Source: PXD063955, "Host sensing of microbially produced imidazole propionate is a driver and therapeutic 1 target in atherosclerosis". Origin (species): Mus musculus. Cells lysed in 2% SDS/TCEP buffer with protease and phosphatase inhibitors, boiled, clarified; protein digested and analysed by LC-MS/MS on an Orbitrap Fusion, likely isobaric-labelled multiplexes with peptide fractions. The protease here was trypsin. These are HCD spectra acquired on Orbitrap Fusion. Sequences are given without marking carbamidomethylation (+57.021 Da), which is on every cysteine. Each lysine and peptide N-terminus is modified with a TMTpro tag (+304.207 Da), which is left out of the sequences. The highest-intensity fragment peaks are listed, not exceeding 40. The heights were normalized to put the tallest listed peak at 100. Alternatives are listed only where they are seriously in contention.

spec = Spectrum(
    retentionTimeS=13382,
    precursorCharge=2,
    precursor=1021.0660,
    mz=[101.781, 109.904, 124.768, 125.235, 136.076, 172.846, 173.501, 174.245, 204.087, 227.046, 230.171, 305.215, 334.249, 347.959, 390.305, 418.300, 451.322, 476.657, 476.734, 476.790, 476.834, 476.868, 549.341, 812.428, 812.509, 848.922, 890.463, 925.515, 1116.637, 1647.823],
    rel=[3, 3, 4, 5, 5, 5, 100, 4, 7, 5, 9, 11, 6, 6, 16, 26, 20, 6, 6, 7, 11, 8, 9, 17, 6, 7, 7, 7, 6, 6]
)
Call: IMPEDIIINCSK [0.99]
PTMs: only the fixed ones
Calculated monoisotopic mass: 2040.1245 Da
Cleavages seen: 6 of 11
Protein: DNA topoisomerase 1 (Top1, Q04750)
Location: 379-390
Assignments:
ion	m/z
intact tag	305.22
a1	390.31
b1	418.30
y1	451.32
b2	549.34
y4	812.43
b5	890.46
y5	925.52
b7	1116.64